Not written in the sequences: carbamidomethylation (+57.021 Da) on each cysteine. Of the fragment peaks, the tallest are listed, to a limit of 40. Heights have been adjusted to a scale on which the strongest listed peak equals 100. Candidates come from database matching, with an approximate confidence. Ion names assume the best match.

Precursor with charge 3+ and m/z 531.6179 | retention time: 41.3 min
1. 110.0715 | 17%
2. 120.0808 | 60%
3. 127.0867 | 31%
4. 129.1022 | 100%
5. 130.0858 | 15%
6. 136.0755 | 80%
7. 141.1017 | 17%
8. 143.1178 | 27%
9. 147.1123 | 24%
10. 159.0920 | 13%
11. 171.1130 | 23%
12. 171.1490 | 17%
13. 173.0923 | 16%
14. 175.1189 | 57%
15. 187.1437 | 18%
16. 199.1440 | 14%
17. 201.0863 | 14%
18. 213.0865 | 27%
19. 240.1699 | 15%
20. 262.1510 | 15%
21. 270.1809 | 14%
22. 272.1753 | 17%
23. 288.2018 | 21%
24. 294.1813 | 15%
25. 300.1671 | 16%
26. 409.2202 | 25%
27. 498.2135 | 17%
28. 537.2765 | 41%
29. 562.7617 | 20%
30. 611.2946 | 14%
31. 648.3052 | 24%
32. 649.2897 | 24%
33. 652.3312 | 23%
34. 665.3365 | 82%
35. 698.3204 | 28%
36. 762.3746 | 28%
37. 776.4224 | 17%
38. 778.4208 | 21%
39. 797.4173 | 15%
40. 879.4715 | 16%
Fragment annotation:
175.1189 y1
262.1510 y2
409.2202 y3
537.2765 y4
665.3365 y5
778.4208 y6
879.4715 y7
648.3052 y5-NH3
797.4173 b8-H2O
120.0808 imm F
Sequence: SKLGEAQTLQQFSR
Match confidence: near certain
Molecular formula: C68H113N21O23
Calculated mass: 1591.8318 Da
Precursor error: +0.0 ppm
Matched intensity: 33%
Bond coverage: 7 of 13
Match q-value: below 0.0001
Residues the ladder does not order: S1-Q7

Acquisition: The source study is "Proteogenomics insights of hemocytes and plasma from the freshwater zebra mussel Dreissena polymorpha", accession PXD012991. Sample: Dreissena polymorpha. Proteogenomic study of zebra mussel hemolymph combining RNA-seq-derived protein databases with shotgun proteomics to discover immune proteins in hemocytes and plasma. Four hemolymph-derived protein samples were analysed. enzyme=trypsin. Instrument of acquisition: Q Exactive.